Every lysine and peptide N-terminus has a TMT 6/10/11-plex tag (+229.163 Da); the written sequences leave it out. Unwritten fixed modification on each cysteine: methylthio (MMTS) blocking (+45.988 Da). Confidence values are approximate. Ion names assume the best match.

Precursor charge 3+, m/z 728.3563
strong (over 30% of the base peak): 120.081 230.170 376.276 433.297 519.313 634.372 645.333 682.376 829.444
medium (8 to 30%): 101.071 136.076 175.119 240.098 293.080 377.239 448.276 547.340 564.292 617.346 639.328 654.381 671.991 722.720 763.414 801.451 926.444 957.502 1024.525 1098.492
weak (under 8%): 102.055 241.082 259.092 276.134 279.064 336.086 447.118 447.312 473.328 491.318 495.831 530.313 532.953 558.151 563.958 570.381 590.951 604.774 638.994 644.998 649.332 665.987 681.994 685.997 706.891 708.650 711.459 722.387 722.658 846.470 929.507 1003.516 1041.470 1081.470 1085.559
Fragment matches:
Q immonium 101.071
E immonium 102.055
F immonium 120.081
Y immonium 136.076
whole tag 230.170
int(FQ) 276.134
int(DM[Dioxidation]) 279.064
int(M[Dioxidation]E) 293.080
int(GDM[Dioxidation]) 336.086
y1 376.276
b1 377.239
y2 433.297
b2 448.276
a3 491.318
b3 519.313
y3-NH3 530.313
y3 547.340
y9-H2O²⁺ 604.774
y4-NH3 617.346
y4 634.372
a4 654.381
b4 682.376
y5 763.414
a5 801.451
b5 829.444
y6 926.444
a6 929.507
b6 957.502
y7 1041.470
y8-NH3 1081.470
b7 1085.559
y8 1098.492
Leading candidate: FAAYFQQGDM[Dioxidation]ESNGK [probable, 90%]
Modifications: dioxidation on M10 | Molecular formula: C90[13C]8H145N21[15N]2O31S | Mass error: +2.9 ppm | Explained intensity: 72% | Backbone bonds with an ion: 14 of 14 | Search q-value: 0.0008 | From protein: Glucose-6-phosphate isomerase (Gpi, P06745) | Protein's organism: Mus musculus | Observed mass: 2182.047 Da | Stretches of unproven order: none

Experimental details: The sample was obtained from Mus musculus. Sample details: strain: C57BL/6J; material: quadriceps muscle; extract: TiO2 phosphopeptide enrichment (acetyl-lysine flow-through); sex: male; mixed groups: young, aged, aged + Corylin, pooled reference. The digestion used trypsin. Mass spectrometer: Orbitrap Fusion Lumos.